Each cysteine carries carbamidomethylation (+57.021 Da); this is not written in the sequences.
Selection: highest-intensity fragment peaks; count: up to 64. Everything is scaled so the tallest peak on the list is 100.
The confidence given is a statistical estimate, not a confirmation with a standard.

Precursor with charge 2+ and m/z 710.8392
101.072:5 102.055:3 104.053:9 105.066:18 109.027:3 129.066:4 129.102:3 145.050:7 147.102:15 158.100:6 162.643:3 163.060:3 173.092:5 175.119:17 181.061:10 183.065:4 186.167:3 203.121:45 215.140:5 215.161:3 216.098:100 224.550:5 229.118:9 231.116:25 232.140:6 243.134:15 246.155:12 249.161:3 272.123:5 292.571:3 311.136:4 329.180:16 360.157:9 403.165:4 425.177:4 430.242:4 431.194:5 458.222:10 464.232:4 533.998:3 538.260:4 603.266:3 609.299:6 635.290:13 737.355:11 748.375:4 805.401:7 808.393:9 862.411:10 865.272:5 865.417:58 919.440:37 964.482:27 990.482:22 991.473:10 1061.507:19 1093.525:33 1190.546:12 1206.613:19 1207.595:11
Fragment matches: y1 175.12 | y2 232.14 | y4 464.23 | y6 635.29 | y7 748.38 | y8 805.40 | y9 862.41 | y10 919.44 | y11 990.48 | y12 1061.51 | y13 1190.55 | b2 231.12 | b3 360.16 | b4 431.19 | a2 203.12 | internal EAA 272.12 | imm. E 102.06 | imm. M 104.05
Candidates, best first:
  MVEAAGGGLGNTMGR (0.99)
Modifications: none
Molecular formula: C56H97N19O20S2
Precursor error: +2.8 ppm
Intensity explained: 34%
Cleavages seen: 11 of 14
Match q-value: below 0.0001
Protein match: PPM-type phosphatase domain-containing protein (CHLRE_08g358616v5, A0A2K3DGC8)
Protein's organism: Chlamydomonas reinhardtii
Order taken from the database: M1-V2, G10-N11, T12-M13
Probably mixed in: SQIEVGAQAYEAR [z=2] - b2 216.10 | y2 246.16 | b3 329.18 | b4 458.22 | y4 538.26 | y5 609.30 | y6 737.36 | y7 808.39 | y8 865.42 | y9 964.48 | y10 1093.53 | y11 1206.61

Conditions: The material is from Chlamydomonas reinhardtii. The sample: strain: 21gr (CC-1690, mt+); genotype: wild type; material: cilia. Enzyme: trypsin. Spectra were recorded on Q Exactive HF using HCD fragmentation.